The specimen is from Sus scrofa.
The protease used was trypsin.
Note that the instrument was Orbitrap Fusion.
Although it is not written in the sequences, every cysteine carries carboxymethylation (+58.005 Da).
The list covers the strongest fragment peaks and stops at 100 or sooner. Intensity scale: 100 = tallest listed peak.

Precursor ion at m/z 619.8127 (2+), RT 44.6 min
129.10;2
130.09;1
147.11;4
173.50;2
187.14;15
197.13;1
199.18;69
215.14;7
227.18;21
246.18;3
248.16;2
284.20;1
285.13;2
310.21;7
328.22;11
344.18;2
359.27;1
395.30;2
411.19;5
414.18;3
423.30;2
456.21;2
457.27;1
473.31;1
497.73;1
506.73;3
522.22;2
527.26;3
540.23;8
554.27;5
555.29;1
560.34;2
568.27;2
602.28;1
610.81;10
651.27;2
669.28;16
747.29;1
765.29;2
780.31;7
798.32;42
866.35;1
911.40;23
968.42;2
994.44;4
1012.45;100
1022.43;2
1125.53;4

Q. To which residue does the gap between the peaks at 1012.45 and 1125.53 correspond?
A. The two peaks differ by 113.08; this matches leucine or isoleucine (L/I), residue mass 113.08.

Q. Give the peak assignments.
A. 147.11 is y1+ +K, 248.16 is y2+ +T, 411.19 is y3+ +M[+31.9898], 540.23 is y4+ +E, 669.28 is y5+ +E, 798.32 is y6+ +E, 911.40 is y7+ +L, 456.21 is y7++, 1012.45 is y8+ +T, 506.73 is y8++, 1125.53 is y9+ +I, 227.18 is b2+ +LI, 328.22 is b3+ +T, 129.10 is y1-H2O+, 130.09 is y1-NH3+, 522.22 is y4-H2O+, 651.27 is y5-H2O+, 780.31 is y6-H2O+, 994.44 is y8-H2O+, 497.73 is y8-H2O++, 554.27 is y9-H2O++, 310.21 is b3-H2O+, 423.30 is b4-H2O+, 199.18 is a2+, 610.81 is parent-H2O++, 187.14 is IT-CO internal, 197.13 is IT-H2O internal, 215.14 is IT internal, 344.18 is TLE internal, 457.27 is ITLE internal

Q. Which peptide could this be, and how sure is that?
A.
#1 LITLEEEM[+31.9898]TK (90%)

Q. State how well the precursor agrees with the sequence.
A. Expected m/z 619.8129; deviation -0.3 ppm.

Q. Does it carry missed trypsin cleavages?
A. Missed cleavages: none.

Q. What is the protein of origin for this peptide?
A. Protein disulfide-isomerase (P4HB, A0A8D1DZH8), residues 317 to 326; the same sequence is also encoded elsewhere (other genes: 2).